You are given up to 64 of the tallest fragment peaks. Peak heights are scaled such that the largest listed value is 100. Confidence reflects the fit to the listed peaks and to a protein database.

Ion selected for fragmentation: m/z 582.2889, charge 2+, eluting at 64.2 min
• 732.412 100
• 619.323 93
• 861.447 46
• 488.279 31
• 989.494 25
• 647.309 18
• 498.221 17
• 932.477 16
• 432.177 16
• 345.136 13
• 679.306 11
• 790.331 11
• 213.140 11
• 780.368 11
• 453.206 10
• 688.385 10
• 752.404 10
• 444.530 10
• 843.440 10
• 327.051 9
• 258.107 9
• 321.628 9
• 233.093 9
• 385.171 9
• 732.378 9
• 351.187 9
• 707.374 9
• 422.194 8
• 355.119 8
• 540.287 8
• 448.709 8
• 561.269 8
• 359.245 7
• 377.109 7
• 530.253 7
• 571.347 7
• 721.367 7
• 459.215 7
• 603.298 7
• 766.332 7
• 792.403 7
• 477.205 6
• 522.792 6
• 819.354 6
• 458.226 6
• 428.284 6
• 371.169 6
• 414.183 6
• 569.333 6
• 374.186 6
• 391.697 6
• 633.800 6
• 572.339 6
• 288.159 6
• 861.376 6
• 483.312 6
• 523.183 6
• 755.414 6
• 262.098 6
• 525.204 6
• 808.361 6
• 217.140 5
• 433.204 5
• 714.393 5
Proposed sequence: SSGAEIMEAIR (secure)
Formula: C47H82N14O18S
Theoretical neutral mass: 1162.5652 Da
Intensity explained: 48%
Backbone bonds with an ion: 7 of 10
Source protein: ATP synthase subunit alpha, mitochondrial (atp1, P24487)
Protein's organism: Schizosaccharomyces pombe
Observed mass: 1162.563 Da
Order not fixed by the main ion series: A9-R11
What each peak is: 359.245 is y3; 488.279 is y4; 619.323 is y5; 732.412 is y6; 861.447 is y7; 932.477 is y8; 989.494 is y9; 432.177 is b5; 714.393 is y6-H2O; 843.440 is y7-H2O; 458.226 is y8-NH3^2+; 530.253 is y10-NH3^2+; 258.107 is int. GAE

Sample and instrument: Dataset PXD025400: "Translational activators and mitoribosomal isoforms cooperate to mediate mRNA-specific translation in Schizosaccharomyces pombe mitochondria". The sample material stems from Schizosaccharomyces pombe 927. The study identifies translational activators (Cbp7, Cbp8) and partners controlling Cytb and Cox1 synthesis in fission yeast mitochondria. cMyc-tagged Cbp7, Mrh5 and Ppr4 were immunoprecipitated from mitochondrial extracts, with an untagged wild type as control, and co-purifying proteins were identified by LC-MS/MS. Sample conditions: material: mitochondria; extract: anti-cMyc immunoprecipitate. Digest: trypsin. MS/MS acquired on timsTOF Pro.